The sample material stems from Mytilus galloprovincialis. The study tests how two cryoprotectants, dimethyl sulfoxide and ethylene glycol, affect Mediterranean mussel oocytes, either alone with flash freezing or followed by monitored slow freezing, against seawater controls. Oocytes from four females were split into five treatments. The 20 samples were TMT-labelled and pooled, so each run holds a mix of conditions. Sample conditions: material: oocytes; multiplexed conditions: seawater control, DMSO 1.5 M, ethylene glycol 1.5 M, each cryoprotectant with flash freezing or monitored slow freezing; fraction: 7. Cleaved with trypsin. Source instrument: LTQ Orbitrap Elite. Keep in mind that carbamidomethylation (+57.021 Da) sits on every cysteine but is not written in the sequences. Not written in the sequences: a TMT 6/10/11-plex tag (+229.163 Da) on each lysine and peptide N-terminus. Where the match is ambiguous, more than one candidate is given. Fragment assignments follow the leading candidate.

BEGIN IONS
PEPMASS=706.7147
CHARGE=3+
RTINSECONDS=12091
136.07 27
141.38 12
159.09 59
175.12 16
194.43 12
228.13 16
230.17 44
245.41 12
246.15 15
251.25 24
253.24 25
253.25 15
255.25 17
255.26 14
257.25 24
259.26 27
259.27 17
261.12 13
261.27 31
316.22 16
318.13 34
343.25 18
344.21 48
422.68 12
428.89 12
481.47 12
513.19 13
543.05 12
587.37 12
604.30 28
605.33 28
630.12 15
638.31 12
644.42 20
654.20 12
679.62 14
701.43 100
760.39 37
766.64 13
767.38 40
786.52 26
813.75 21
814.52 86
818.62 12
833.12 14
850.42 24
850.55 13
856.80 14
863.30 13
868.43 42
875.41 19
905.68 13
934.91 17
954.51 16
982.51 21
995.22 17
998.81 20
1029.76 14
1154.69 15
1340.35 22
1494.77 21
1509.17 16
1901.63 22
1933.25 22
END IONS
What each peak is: 175.12 y1+ +R | 246.15 y2+ +A | 604.30 y6+ | 760.39 y8+ +GV | 875.41 y9+ +D | 343.25 b1+ +L | 644.42 b4+ +TLS | 701.43 b5+ +G | 814.52 b6+ +L | 786.52 a6+ | 228.13 int GVA | 230.17 intact tag
Best candidate: LTLSGLLNAMDGVASAEAR (firm, 99%)
Elemental formula: C87[13C]4H157N24[15N]O30S
Theoretical neutral mass: 2117.1353 Da
Mass error: -6.2 ppm
Share of listed intensity explained: 30%
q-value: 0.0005
Order taken from the database: T2-S4, L7-M10, G12-V13, A14-E17